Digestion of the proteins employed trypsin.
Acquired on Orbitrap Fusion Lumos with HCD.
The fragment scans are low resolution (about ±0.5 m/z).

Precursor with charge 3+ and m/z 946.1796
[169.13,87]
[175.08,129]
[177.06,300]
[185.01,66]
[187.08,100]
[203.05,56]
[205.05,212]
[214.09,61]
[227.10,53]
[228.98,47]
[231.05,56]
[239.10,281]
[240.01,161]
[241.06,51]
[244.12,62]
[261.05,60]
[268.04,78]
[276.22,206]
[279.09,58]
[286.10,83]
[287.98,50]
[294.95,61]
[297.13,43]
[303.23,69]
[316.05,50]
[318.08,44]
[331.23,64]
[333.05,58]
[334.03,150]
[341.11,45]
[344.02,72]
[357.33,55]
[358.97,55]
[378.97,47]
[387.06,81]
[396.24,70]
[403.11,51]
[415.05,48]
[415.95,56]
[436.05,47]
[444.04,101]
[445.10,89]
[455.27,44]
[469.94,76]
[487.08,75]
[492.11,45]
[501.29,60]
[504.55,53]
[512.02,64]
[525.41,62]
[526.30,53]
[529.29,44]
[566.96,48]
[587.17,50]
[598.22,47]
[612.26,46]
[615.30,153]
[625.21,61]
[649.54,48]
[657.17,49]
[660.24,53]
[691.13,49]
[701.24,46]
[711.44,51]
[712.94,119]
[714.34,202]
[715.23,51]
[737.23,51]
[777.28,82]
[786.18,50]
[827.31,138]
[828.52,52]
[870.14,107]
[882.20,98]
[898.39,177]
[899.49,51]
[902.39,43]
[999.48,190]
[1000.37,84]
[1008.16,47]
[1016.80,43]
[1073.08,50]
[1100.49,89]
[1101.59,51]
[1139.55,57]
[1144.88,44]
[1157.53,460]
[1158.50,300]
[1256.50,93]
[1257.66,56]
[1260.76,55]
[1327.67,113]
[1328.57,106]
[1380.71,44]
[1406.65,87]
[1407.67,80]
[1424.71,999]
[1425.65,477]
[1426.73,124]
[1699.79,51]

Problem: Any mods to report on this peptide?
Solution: None to report.

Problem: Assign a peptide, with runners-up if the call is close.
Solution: GFIDDQQFGEFKPAVGTTALVNVVKR
Confidence: firm, 99%
Other possibilities: none close

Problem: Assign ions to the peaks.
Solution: 1424.71 [y14], 1425.65 [y14 13C], 1157.53 [y11], 177.06 [a2], 1158.50 [y11 13C], 205.05 [b2], 714.34 [y6], 999.48 [y9], 898.39 [y8], 615.30 [y5], 827.31 [y7], 175.08 [y1], 712.94 [y14++], 1327.67 [y13], 1328.57 [y13 13C], 1256.50 [y12 or a11], 1100.49 [y10], 1000.37 [y9 13C], 286.10 [y2-NH3], 777.28 [y15++], 501.29 [y4], 1139.55 [y11-H2O], 899.49 [y8 13C], 715.23 [y6 13C], 1101.59 [y10 13C], 1699.79 [y16], 786.18 [b7-H2O], 415.05 [b4-H2O], 598.22 [y5-NH3], 318.08 [b3]

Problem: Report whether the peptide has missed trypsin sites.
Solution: 1, located after K25.

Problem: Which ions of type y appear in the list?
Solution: y1, y4, y5, y6, y7, y8, y9, y10, y11, y13, y14, y15 and y16.

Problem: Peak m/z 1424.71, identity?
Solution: m/z 1424.71 is due to y14, that is, the last 14 residues (PAVGTTALVNVVKR), charge 1+.

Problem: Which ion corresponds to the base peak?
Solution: Ion y14 is the peak at m/z 1424.71: the last 14 residues (PAVGTTALVNVVKR), charge 1+.